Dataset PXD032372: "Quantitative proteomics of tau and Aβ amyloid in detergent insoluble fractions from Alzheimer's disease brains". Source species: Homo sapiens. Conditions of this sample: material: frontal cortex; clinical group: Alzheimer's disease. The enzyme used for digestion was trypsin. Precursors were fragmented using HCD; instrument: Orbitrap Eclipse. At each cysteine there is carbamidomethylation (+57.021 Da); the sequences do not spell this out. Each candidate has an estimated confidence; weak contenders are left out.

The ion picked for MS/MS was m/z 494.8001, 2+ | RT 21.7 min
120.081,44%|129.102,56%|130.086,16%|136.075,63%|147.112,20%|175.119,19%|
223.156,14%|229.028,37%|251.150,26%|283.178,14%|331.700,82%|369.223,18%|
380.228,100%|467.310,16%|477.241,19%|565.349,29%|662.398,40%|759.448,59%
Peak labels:
175.119  y1 +R
369.223  y3 +PP
565.349  y5 +PV
283.178  y5^2
662.398  y6 +P
331.700  y6^2
759.448  y7 +P
380.228  y7^2
Putative peptide: KTPPPVPPR
Conf.: almost certain, 99%
Explained intensity: 54%
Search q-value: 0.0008
Precursor neutral mass: 987.586 Da
Residues whose order the peaks leave open: K1-T2, P5-V6